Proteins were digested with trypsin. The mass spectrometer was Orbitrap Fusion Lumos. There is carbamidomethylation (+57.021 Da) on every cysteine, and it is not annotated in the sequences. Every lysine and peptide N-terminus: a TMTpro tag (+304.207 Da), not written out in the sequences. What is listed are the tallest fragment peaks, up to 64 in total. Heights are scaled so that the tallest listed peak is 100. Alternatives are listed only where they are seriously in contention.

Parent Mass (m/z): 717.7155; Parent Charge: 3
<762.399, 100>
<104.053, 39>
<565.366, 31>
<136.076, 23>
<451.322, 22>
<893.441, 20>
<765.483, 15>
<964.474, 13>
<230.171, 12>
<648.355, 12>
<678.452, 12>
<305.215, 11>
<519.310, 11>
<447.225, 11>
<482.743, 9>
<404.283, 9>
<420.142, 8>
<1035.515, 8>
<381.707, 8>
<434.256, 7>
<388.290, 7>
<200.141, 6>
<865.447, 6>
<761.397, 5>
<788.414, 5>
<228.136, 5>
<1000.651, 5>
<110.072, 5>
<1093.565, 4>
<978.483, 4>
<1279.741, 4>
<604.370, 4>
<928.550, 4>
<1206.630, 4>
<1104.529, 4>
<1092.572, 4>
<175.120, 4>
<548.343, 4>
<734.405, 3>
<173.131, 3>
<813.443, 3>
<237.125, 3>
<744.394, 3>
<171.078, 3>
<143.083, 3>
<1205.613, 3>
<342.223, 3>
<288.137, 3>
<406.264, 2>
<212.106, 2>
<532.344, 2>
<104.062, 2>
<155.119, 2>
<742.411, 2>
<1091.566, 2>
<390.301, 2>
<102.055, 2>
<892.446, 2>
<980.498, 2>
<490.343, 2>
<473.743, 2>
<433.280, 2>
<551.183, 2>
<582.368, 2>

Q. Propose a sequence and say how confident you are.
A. VDENMAASTYSLNK, firm

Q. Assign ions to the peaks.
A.
- y1, 451.322
- y2, 565.366
- y3, 678.452
- y4, 765.483
- y5, 928.550
- b1, 404.283
- b2, 519.310
- b3, 648.355
- b4, 762.399
- b5, 893.441
- b6, 964.474
- b7, 1035.515
- y2-NH3, 548.343
- b4-H2O, 744.394
- b8-H2O, 1104.529
- a4, 734.405
- a5, 865.447
- internal-AA, 143.083
- internal-LN-CO, 200.141
- internal-LN, 228.136
- Imm-E, 102.055
- Imm-M, 104.053
- Imm-Y, 136.076
- tag ion, 305.215

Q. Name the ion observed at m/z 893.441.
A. That's b5 at m/z 893.441, in other words the first 5 residues (VDENM), charge 1+.

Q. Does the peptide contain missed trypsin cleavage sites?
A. Zero.

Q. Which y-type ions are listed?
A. y1, y2, y3, y4 and y5.

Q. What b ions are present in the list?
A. b1, b2, b3, b4, b5, b6 and b7.